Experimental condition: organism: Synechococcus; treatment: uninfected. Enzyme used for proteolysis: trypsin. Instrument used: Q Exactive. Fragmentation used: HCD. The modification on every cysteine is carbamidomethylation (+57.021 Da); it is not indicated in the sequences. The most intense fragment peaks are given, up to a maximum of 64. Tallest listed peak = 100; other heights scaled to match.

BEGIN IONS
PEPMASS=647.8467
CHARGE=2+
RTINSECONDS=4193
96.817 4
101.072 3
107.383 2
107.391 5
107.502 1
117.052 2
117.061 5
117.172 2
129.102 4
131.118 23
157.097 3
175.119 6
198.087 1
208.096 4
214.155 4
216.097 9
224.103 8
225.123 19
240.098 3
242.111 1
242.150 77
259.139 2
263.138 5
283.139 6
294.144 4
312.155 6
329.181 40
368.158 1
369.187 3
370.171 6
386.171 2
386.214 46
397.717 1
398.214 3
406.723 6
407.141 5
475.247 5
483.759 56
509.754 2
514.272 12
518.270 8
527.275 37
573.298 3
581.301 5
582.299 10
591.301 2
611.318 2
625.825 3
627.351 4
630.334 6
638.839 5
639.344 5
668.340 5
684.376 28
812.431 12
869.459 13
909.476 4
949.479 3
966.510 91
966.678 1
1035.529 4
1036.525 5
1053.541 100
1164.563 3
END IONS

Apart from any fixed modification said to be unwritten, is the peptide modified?
No reportable modification.

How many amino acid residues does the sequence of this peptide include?
It has 12 residues.

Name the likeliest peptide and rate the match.
IQSPGQGLQPNR
Reliability: almost certain
Runners-up: none

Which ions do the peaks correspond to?
101.072 -> imm Q; 175.119 -> y1; 198.087 -> int QS-H2O; 214.155 -> a2; 216.097 -> int QS; 225.123 -> b2-NH3; 242.150 -> b2; 283.139 -> int PGQ; 312.155 -> b3-NH3; 329.181 -> b3; 369.187 -> y3-NH3; 370.171 -> int QSPG; 386.214 -> y3; 406.723 -> y7²⁺; 475.247 -> y9-NH3²⁺; 483.759 -> y9²⁺; 514.272 -> y4; 518.270 -> y10-H2O²⁺; 527.275 -> y10²⁺; 581.301 -> int PGQGLQ; 582.299 -> y11-H2O²⁺; 591.301 -> y11²⁺; 611.318 -> b6; 627.351 -> y5; 638.839 -> prec-H2O²⁺; 639.344 -> prec-H2O²⁺+i; 668.340 -> b7; 684.376 -> y6; 812.431 -> y7; 869.459 -> y8; 909.476 -> b9; 949.479 -> y9-NH3; 966.510 -> y9; 1035.529 -> y10-H2O; 1036.525 -> y10-NH3; 1053.541 -> y10; 1164.563 -> y11-NH3